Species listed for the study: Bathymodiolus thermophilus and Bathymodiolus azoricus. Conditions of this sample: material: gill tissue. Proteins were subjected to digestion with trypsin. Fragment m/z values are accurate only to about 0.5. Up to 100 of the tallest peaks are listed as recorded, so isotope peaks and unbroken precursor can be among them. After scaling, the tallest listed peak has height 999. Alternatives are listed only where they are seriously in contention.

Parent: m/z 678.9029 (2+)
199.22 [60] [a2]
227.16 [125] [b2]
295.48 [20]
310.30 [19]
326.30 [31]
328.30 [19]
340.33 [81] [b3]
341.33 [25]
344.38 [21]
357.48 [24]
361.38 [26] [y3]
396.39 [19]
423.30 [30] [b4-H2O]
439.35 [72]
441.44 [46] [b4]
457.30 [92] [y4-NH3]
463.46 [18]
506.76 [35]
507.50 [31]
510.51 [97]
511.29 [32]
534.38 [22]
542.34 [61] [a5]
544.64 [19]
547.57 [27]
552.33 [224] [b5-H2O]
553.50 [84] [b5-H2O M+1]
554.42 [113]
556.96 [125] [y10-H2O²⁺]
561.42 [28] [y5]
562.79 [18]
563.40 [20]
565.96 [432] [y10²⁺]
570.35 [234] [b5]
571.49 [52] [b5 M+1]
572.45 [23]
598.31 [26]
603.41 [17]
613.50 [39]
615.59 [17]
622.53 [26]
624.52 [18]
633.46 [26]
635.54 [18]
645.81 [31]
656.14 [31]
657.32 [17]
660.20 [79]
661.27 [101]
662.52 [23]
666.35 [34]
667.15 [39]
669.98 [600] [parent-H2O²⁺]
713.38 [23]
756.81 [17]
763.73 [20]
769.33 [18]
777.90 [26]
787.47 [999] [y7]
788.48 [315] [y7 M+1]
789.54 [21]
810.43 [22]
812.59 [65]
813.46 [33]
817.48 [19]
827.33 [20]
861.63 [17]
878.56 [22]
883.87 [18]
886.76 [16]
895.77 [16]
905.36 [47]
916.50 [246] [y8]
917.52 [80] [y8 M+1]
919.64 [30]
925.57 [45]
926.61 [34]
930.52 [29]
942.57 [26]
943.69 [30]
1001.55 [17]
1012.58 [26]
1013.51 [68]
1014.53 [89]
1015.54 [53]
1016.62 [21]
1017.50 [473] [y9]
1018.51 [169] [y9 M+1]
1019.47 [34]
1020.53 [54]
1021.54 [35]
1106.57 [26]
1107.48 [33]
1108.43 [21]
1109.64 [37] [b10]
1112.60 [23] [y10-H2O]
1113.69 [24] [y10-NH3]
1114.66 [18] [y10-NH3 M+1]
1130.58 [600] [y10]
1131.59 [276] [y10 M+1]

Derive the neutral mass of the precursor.
The m/z less the proton mass (1.00728), all multiplied by 2, is 1355.791 Da.

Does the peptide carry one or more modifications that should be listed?
The answer is no.

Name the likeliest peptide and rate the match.
* IILTEPESLLTK 99%